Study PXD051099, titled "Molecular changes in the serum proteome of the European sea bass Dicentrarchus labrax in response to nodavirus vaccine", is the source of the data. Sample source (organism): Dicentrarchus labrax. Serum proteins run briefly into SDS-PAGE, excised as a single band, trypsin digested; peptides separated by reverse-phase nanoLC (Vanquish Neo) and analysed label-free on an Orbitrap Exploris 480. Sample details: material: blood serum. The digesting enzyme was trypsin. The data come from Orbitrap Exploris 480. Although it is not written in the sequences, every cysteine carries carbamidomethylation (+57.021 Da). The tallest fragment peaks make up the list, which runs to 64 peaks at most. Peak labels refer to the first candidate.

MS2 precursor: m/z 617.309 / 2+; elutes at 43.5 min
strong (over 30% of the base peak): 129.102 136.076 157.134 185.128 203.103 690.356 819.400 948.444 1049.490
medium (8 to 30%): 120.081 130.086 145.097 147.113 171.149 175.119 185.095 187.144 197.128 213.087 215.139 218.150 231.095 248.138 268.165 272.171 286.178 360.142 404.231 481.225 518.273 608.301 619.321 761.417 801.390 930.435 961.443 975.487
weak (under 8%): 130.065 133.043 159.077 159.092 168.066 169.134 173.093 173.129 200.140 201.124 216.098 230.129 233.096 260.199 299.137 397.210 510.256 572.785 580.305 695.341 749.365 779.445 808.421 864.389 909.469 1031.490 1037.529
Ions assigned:
- 147.11: y1
- 218.15: y2
- 404.23: y3
- 518.27: y4
- 619.32: y5
- 690.36: y6
- 819.40: y7
- 948.44: y8
- 1049.49: y9
- 185.13: b2
- 286.18: b3
- 129.10: y1-H2O
- 130.09: y1-NH3
- 200.14: y2-H2O
- 201.12: y2-NH3
- 801.39: y7-H2O
- 930.44: y8-H2O
- 572.79: y10-H2O^2+
- 268.17: b3-H2O
- 397.21: b4-H2O
- 157.13: a2
- 608.30: parent-H2O^2+
- 145.10: AT-CO internal
- 173.09: AT internal
- 187.14: LT-CO internal
- 197.13: LT-H2O internal
- 215.14: LT internal
- 216.10: TN internal
- 360.14: TEE internal
- 159.09: W immonium
Interpretation: ALTEEATNWAK [0.99]
Modifications: none
Theoretical neutral mass: 1232.6037 Da
Explained intensity: 64%
Backbone bonds with an ion: 9 of 10
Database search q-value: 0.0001
Species: Dicentrarchus labrax
Precursor neutral mass: 1232.603 Da
Residues whose order the peaks leave open: A1-L2